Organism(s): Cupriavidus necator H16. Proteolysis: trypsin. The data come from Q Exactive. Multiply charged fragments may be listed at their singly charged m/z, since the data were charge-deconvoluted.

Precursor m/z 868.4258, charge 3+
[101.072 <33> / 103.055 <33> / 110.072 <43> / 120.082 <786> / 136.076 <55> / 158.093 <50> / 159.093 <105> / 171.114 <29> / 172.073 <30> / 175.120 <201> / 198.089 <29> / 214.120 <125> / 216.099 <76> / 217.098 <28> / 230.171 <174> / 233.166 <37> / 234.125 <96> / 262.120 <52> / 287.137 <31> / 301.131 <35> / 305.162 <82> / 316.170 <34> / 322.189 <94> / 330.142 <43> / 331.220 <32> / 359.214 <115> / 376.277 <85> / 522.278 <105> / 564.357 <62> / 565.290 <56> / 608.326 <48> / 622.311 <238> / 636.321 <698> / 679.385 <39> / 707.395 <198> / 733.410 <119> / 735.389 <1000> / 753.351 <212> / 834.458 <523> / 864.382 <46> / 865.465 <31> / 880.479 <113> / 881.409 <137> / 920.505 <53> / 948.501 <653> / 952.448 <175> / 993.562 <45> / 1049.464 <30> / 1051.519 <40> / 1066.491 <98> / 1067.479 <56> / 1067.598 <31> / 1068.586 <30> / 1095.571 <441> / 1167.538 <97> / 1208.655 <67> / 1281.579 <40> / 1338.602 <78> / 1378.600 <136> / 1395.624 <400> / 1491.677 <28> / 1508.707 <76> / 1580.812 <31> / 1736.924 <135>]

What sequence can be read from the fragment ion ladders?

Given a precursor m/z of 868.4258 and a charge of 3+, the neutral mass equals 2602.256 Da.

y ladder, read from the C-terminal end, beginning with water plus a proton (19.018):
y1 175.120: +156.102 = R
y2 322.189: +147.069 = F
y4 565.290: +243.101 = maybe D + Q, or E + N, or G + W; order not shown
y5 622.311: +57.021 = G
y6 753.351: +131.040 = M
y7 881.409: +128.058 = Q
y8 952.448: +71.039 = A
y9 1066.491: +114.043 = N
y10 1167.538: +101.047 = T
y11 1281.579: +114.041 = N
y12 1338.602: +57.023 = G
y13 1395.624: +57.022 = G
y14 1508.707: +113.083 = L/I
Going from the last y ion to the whole peptide (MH+): 1094.56 = an unread stretch

Beginning at a proton (1.007), read the b ions from the N-terminus:
b1 359.214: +358.207 = E with the terminal +229.16
b2 522.278: +163.064 = Y
b3 636.321: +114.043 = N
b4 735.389: +99.068 = V
b5 834.458: +99.069 = V
b6 948.501: +114.043 = N
b7 1095.571: +147.070 = F
b8 1208.655: +113.084 = L/I

Together the steps give (+229.16)-EYNVVNFLGGNTNAQMG[243.101]FR, with each open stretch written as its mass. L stands for leucine or isoleucine, which have the same mass.

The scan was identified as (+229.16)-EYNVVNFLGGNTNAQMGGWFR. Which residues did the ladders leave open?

GW weighs 243.101, for the gap of 243.101.
Calculated mass 2602.259 Da; observed 2602.256 Da.

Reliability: 0.99
Fragment matches: 101.072 (immonium Q) | 120.082 (immonium F) | 136.076 (immonium Y) | 158.093 (y1-17) | 159.093 (immonium W) | 171.114 (int LG) | 172.073 (int GN) | 175.120 (y1) | 198.089 (int NT-18) | 214.120 (int NV) | 216.099 (int NT) | 230.171 (tag ion) | 234.125 (int NF-28) | 262.120 (int NF) | 287.137 (int TNA) | 301.131 (int GGW) | 305.162 (y2-17) | 322.189 (y2) | 330.142 (int NTN) | 331.220 (a1) | 359.214 (b1) | 522.278 (b2) | 565.290 (y4) | 608.326 (a3) | 622.311 (y5) | 636.321 (b3) | 707.395 (a4) | 735.389 (b4) | 753.351 (y6) | 834.458 (b5) | 864.382 (y7-17) | 881.409 (y7) | 920.505 (a6) | 948.501 (b6) | 952.448 (y8) | 1049.464 (y9-17) | 1066.491 (y9) | 1095.571 (b7) | 1167.538 (y10) | 1208.655 (b8) | 1281.579 (y11) | 1338.602 (y12) | 1378.600 (y13-17) | 1395.624 (y13) | 1491.677 (y14-17) | 1508.707 (y14)